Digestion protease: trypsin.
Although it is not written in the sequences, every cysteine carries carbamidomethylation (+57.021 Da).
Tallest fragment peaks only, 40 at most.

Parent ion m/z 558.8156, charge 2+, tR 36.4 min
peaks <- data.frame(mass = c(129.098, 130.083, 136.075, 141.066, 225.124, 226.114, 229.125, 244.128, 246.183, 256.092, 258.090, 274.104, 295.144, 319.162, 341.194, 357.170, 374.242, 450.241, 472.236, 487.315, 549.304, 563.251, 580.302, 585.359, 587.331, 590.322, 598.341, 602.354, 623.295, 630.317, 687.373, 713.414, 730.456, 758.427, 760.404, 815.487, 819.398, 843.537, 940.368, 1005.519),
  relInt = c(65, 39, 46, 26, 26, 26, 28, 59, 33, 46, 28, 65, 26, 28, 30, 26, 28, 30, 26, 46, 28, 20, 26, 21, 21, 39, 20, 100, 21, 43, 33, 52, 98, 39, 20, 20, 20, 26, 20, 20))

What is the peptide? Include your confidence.
- GTDIKDLQVK	0.99

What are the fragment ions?
602.354 y5, 730.456 y6, 274.104 b3, 713.414 y6-NH3, 256.092 b3-H2O, 630.317 b6, 246.183 y2, 374.242 y3, 141.066 b2-H2O, 843.537 y7

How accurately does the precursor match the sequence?
Error -1.8 ppm vs. calculated m/z 558.8166.

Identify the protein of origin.
Protein decapping 5 (DCP5, Q9C658), residues 80 to 89 (not unique: other genes encoding it, 1).

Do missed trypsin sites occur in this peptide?
1, on the C-terminal side of K5.